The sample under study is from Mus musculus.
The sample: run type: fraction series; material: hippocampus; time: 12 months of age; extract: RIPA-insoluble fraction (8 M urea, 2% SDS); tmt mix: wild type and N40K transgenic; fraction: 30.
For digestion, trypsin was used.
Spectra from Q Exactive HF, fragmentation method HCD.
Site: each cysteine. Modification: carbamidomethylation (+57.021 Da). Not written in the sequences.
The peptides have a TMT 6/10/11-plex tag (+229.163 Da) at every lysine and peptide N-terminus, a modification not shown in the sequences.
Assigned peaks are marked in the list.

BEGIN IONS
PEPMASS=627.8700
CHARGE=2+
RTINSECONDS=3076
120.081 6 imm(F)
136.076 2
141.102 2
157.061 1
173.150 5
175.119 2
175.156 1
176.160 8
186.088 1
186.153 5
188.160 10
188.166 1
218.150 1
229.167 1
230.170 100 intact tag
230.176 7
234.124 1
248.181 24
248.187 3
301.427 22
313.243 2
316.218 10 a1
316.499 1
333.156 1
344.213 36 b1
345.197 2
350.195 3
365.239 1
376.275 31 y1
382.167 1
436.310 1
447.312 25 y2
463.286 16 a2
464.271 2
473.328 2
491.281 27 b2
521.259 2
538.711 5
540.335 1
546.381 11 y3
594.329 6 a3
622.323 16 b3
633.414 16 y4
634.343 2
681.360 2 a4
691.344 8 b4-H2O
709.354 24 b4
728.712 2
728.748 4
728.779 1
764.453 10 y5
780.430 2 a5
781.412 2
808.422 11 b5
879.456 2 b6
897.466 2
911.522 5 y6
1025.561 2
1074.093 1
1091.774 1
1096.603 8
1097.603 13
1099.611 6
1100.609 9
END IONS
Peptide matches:
  NFMSVAK 99%
Modifications: only the fixed ones
Molecular formula: C51[13C]8H97N11[15N]2O14S
Monoisotopic mass: 1253.7208 Da
Bond coverage: 6 of 6
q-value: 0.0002
Precursor neutral mass: 1253.725 Da